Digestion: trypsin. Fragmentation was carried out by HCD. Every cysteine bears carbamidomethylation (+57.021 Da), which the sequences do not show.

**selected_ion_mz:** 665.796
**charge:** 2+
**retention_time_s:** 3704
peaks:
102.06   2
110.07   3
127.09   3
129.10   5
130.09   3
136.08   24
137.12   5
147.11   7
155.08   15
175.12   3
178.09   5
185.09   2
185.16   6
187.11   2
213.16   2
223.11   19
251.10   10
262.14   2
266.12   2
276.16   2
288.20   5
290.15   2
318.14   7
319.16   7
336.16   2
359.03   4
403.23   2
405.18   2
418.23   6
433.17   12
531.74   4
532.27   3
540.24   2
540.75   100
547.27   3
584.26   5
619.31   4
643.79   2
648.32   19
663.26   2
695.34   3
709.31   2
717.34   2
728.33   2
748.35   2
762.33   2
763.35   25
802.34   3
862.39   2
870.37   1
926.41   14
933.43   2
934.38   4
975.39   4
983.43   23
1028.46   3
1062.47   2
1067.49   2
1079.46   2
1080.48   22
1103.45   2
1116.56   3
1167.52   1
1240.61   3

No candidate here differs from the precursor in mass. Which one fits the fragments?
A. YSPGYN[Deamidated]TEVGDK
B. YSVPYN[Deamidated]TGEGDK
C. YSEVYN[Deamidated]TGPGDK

A. How many b and y ions match? 15 for A, 8 for B and 8 for C.

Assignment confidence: near certain, 99%
Annotated peaks:
y1	147.11
y2	262.14
y3	319.16
y4	418.23
y5	547.27
y6	648.32
y7	763.35
y8	926.41
y9	983.43
y10	1080.48
y10(2+)	540.75
y11	1167.52
y11(2+)	584.26
b2	251.10
b4	405.18
y1-H2O	129.10
y1-NH3	130.09
y10-H2O	1062.47
y10-H2O(2+)	531.74
a2	223.11
internal PG-CO	127.09
internal PG	155.08
internal SP	185.09
internal PGY	318.14
internal PGYN[Deamidated]	433.17
internal PGYN[Deamidated]TE	663.26
imm. E	102.06
imm. Y	136.08